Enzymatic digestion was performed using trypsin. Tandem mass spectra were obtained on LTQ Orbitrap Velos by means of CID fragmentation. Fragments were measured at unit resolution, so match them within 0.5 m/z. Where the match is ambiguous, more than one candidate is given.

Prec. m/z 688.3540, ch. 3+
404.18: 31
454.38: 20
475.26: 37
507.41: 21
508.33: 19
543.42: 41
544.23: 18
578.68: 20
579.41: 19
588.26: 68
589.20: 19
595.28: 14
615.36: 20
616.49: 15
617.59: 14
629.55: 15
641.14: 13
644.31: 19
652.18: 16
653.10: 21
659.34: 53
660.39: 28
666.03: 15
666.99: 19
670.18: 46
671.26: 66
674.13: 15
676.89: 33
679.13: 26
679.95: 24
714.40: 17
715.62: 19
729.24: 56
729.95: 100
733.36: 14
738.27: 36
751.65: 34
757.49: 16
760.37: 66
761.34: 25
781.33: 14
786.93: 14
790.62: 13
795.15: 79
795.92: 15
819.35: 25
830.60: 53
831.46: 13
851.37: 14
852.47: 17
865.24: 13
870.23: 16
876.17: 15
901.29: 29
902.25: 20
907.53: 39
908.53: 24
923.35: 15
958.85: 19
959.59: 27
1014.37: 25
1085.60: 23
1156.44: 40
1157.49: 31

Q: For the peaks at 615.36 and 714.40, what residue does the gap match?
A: Delta = 99.04; match: valine (V) (residue mass 99.07).

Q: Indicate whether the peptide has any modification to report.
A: No modifications to list.

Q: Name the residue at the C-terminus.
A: Lysine, written K.

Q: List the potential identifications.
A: MLADLAVNDAAAFTALADAAK (99%)

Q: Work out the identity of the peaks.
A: 795.15 [b16^2+]; 588.26 [y6]; 760.37 [y8]; 830.60 [b17^2+]; 659.34 [y7]; 543.42 [b11^2+]; 1156.44 [b12]; 907.53 [y9]; 475.26 [y5]; 738.27 [b15^2+]; 404.18 [y4]; 1157.49 [b12 isotope]; 660.39 [y7 isotope]; 761.34 [y8 isotope]; 1014.37 [b10]; 908.53 [y9 isotope]; 454.38 [y9^2+]; 578.68 [b12^2+]; 615.36 [b6]; 589.20 [y6 isotope]; 958.85 [b20^2+]; 714.40 [b7]; 923.35 [b19^2+]